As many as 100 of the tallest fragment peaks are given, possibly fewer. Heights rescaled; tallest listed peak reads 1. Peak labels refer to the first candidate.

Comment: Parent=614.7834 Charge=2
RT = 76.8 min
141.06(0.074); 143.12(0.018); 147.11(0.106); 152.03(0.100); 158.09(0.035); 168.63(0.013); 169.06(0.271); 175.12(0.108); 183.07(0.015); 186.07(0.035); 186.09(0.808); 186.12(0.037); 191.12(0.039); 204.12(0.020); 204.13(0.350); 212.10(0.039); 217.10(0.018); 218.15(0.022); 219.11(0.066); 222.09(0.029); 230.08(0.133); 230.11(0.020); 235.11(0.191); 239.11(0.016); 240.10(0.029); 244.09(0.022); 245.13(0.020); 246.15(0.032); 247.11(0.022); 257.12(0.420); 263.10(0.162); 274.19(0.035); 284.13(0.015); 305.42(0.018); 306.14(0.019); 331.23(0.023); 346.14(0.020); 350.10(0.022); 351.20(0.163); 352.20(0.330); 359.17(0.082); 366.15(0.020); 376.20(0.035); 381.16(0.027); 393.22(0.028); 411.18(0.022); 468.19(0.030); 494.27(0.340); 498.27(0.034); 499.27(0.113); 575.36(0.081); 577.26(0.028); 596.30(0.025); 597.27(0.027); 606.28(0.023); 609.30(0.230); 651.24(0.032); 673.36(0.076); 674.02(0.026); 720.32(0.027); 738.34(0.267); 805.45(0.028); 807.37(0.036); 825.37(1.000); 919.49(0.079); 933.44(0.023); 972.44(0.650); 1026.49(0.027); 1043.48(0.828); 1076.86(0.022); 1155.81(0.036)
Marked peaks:
* 175.12 = y1
* 246.15 = y2
* 393.22 = y3
* 494.27 = y4
* 609.30 = y5
* 738.34 = y6
* 825.37 = y7
* 972.44 = y8
* 1043.48 = y9
* 186.09 = b2
* 257.12 = b3
* 376.20 = y3-NH3
* 720.32 = y6-H2O
* 169.06 = b2-NH3
* 239.11 = b3-H2O
* 240.10 = b3-NH3
* 158.09 = a2
* 191.12 = AF-CO internal
* 217.10 = FS-H2O internal
* 219.11 = AF internal
* 235.11 = FS internal
* 306.14 = AFS internal
Sequences that fit:
1. GQAFSEDTFAR (prob. 99%)
Elemental formula: C53H77N15O19 | Precursor mass error: +0.2 ppm | Intensity explained: 66% | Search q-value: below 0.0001 | Source protein: Xanthine dehydrogenase (xdhA, Q6MJY3) | Protein positions: 432-442 | Taxon: Bdellovibrio bacteriovorus | Order taken from the database: G1-Q2

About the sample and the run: Sample conditions: organism: Bdellovibrio bacteriovorus; material: cells; extract: whole cell extract; method: Q Exactive, HCD, 120 min gradient. The digesting enzyme was trypsin. Fragmentation type: HCD.